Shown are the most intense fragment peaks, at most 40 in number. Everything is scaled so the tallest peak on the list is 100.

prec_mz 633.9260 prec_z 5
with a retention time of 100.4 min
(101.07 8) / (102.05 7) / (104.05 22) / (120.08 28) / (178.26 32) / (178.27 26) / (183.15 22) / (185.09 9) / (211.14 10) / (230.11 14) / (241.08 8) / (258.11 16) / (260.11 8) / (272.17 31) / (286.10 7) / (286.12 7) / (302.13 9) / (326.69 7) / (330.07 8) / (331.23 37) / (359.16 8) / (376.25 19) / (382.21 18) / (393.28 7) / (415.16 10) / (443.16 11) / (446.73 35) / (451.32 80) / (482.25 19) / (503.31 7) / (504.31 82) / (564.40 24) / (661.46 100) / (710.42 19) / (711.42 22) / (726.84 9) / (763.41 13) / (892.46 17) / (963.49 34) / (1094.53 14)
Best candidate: (+304.21)-AQMQEAMTQEVSDVFSDTTTPIK(+304.21) - 0.90
Calculated mass: 3164.5867 Da
Precursor error: +2.2 ppm
Bond coverage: 9 of 22
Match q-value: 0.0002
Protein: Vinculin (Vcl, Q64727)
Organism: Mus musculus
Order not shown by the fragments: M3-Q4, T8-T20
Ion assignments: Q immonium (101.07); E immonium (102.05); M immonium (104.05); F immonium (120.08); internal PI-CO (183.15); internal PI (211.14); internal TQ (230.11); internal QE (258.11); internal QM (260.11); internal VSD (302.13); y3++ (331.23); internal TQE (359.16); b1 (376.25); y1 (451.32); b2 (504.31); y2 (564.40); y3 (661.46); b4 (763.41); b5 (892.46); b6 (963.49); b7 (1094.53)

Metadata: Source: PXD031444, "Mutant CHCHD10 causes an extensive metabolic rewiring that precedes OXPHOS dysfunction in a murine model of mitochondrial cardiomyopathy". Organism of origin: Mus musculus. The sample: material: heart. The protease here was trypsin. Instrument and fragmentation method: Orbitrap Fusion Lumos, HCD.